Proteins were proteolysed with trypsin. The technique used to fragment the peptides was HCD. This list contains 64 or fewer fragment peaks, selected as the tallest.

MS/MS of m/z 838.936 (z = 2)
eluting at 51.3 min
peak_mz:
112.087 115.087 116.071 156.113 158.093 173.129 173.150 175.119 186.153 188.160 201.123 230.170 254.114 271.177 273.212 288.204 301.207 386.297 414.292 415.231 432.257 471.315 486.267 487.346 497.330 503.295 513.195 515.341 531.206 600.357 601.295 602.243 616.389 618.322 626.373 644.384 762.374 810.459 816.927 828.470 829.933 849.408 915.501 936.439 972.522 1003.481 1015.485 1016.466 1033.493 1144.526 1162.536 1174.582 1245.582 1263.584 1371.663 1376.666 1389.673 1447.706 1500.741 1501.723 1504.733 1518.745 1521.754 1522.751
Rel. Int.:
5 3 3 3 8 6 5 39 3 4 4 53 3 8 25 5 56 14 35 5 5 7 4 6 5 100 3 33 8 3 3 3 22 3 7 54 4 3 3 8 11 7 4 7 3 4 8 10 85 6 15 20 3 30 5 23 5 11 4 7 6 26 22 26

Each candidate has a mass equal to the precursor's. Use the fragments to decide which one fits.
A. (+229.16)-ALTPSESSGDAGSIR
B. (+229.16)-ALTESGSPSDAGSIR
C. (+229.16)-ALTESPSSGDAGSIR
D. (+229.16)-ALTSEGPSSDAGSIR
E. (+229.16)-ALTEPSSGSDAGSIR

Best fit: E
Count the b and y ions that match: 17 for A, 16 for B, 19 for C, 14 for D and 21 for E.

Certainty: very strong
Peak annotations: {"175.119": "y1", "288.204": "y2", "432.257": "y4", "503.295": "y5", "618.322": "y6", "762.374": "y8", "849.408": "y9", "936.439": "y10", "1033.493": "y11", "1162.536": "y12", "1263.584": "y13", "1376.666": "y14", "301.207": "b1", "414.292": "b2", "515.341": "b3", "644.384": "b4", "828.470": "b6", "915.501": "b7", "972.522": "b8", "1174.582": "b10", "1389.673": "b13", "158.093": "y1-NH3", "271.177": "y2-NH3", "415.231": "y4-NH3", "486.267": "y5-NH3", "601.295": "y6-NH3", "1015.485": "y11-H2O", "1016.466": "y11-NH3", "1144.526": "y12-H2O", "1245.582": "y13-H2O", "497.330": "b3-H2O", "626.373": "b4-H2O", "810.459": "b6-H2O", "1371.663": "b13-H2O", "273.212": "a1", "386.297": "a2", "487.346": "a3", "616.389": "a4", "829.933": "p-H2O^2+", "173.129": "internal-SI-CO", "201.123": "internal-SI", "531.206": "internal-PSSGSD", "112.087": "imm. R-NH3", "230.170": "cleaved tag"}